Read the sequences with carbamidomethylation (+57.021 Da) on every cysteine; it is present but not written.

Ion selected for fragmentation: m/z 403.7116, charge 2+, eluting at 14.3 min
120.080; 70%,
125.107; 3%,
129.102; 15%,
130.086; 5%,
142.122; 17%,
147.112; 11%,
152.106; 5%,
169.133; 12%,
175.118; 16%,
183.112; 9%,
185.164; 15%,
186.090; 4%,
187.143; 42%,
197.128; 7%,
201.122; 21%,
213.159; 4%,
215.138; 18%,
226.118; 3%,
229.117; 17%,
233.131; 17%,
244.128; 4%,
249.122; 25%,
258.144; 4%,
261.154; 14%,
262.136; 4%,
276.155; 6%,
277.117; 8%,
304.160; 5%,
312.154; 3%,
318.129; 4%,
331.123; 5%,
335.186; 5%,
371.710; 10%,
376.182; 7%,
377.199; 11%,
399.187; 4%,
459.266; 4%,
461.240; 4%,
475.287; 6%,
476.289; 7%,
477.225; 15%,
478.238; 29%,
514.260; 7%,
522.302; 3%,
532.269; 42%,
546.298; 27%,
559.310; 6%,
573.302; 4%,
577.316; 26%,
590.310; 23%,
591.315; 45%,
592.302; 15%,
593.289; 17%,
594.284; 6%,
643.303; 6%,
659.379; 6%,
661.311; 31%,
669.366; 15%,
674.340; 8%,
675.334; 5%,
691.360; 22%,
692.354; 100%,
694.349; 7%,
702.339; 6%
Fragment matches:
175.12: y1
459.27: y4
546.30: y5
659.38: y6
197.13: b2-CH4SO
233.13: a2
Leading candidate: M(ox)LSGNLR
Estimated confidence: 0.90
Mods: oxidation on M1
Chemical formula: C32H59N11O11S
Calculated mass: 805.4116 Da
Error: -3.7 ppm
Explained intensity: 8%
Cleavages seen: 4 of 6
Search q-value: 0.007
From protein: Proteasome subunit beta (pbs-2, O62102)
Observed mass: 805.409 Da
Order not fixed by the main ion series: G4-L6

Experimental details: The sample is from Caenorhabditis elegans. Sample details: material: embryos; treatment: heat stress (26 °C); extract: GFP-Trap immunoprecipitation. Digestion was done with trypsin. Data were collected with HCD fragmentation on Orbitrap Exploris 480.